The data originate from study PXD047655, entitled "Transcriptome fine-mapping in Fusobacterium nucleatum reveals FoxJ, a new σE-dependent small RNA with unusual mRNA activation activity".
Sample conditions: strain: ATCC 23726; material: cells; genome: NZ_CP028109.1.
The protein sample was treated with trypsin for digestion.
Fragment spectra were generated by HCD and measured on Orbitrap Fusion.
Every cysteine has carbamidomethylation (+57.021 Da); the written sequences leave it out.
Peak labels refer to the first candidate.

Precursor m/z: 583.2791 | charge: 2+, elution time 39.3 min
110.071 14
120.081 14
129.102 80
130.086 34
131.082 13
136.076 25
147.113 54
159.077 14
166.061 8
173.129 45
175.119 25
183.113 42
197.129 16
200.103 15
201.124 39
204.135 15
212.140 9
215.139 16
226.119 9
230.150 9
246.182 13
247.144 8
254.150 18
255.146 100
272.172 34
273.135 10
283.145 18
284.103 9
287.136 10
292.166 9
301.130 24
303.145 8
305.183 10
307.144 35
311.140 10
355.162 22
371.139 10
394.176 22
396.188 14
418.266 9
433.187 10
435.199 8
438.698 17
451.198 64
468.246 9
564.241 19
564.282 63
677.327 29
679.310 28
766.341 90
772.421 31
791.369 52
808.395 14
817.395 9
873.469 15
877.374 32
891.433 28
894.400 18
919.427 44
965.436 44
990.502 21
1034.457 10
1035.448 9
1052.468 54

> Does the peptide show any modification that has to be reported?
No.

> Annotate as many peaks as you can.
129.102 is y1-H2O; 130.086 is y1-NH3; 131.082 is int(SA-CO); 147.113 is y1; 159.077 is int(SA); 173.129 is a2; 183.113 is b2-H2O; 200.103 is int(AQ); 201.124 is b2; 254.150 is b3-H2O; 287.136 is int(SAQ); 307.144 is y2; 394.176 is y3; 433.187 is y4-H2O; 438.698 is y8-H2O²⁺; 451.198 is y4; 564.282 is y5; 679.310 is y6; 766.341 is y7; 877.374 is y8-NH3; 894.400 is y8; 965.436 is y9; 1034.457 is y10-H2O; 1035.448 is y10-NH3; 1052.468 is y10

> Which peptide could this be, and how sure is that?
ISAQSDLGSCK (99%)

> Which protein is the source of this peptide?
Uncharacterized protein (HMPREF0397_1753, D5REW8), residues 56 to 66.